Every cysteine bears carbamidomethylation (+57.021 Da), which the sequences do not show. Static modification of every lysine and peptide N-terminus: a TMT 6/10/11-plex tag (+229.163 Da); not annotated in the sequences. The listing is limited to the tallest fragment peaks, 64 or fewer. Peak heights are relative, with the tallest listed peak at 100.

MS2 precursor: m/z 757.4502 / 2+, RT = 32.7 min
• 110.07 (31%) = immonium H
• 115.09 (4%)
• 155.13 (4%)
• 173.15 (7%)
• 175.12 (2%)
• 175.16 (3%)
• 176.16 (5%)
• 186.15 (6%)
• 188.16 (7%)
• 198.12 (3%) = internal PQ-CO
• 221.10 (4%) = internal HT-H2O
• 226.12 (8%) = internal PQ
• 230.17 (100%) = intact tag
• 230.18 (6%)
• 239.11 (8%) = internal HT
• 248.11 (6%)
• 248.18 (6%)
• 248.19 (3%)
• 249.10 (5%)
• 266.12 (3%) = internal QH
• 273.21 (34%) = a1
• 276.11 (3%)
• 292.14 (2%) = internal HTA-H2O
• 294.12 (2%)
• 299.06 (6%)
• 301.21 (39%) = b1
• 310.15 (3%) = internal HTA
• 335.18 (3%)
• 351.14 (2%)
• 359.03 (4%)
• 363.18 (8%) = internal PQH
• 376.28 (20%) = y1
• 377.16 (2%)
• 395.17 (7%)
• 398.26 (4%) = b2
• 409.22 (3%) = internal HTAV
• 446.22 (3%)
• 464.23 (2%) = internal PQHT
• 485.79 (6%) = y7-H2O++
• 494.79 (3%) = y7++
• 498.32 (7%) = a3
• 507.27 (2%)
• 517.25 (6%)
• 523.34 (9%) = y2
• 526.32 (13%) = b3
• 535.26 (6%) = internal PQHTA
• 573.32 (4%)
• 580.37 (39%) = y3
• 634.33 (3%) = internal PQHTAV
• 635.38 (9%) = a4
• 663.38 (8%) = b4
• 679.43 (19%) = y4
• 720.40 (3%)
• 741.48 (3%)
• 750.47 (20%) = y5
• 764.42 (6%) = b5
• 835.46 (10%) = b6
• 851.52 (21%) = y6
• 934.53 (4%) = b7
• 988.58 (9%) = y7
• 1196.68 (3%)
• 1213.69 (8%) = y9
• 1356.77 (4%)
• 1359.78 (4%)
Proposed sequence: APQHTAVGFK - confident
Chemical formula: C64[13C]8H114N16[15N]2O17
Theoretical neutral mass: 1512.8818 Da
Mass error: +2.6 ppm
Backbone bonds with an ion: 9 of 9
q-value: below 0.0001
Species: Homo sapiens
Precursor neutral mass: 1512.886 Da

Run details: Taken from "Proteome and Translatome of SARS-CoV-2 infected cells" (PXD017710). Taxonomy: Homo sapiens. Sample conditions: run type: fraction series; material: cells; fraction: 6. Protease used: trypsin. Measured on Q Exactive HF (HCD).